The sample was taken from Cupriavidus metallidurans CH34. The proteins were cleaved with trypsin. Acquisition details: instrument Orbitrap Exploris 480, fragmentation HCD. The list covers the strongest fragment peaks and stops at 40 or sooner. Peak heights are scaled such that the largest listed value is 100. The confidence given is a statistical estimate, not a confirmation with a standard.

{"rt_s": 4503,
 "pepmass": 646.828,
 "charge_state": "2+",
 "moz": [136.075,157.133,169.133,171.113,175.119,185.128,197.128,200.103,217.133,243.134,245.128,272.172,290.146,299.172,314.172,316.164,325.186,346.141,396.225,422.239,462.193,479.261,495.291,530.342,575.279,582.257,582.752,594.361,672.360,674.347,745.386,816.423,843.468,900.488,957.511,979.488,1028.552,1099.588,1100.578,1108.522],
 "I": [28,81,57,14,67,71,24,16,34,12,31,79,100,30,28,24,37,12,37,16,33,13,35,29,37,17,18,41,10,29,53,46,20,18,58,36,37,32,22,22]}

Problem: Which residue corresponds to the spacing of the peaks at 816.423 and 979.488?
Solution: Observed 163.065, residue mass 163.063, matched to tyrosine (Y).

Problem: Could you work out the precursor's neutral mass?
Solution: 1291.641 Da, which is the difference m/z − 1.00728 multiplied by 2.

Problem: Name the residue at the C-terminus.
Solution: Arginine, i.e. R.

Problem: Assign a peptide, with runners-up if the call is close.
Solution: ALEYAAVLGN(deam)DR (0.99)

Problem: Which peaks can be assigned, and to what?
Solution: 136.075: immonium Y, 157.133: a2, 171.113: int(AV), 175.119: y1, 185.128: b2, 243.134: int(LE), 290.146: y2, 314.172: b3, 462.193: y4, 575.279: y5, 674.347: y6, 745.386: y7, 816.423: y8, 979.488: y9, 1108.522: y10

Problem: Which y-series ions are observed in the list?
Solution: y1, y2, y4, y5, y6, y7, y8, y9 and y10.

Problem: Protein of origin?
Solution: Hydroxypyruvate isomerase (hyi1, Q1LMA8), residues 90 to 101.

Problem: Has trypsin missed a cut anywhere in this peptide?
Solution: Count: 0.

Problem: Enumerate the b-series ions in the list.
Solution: b2 and b3.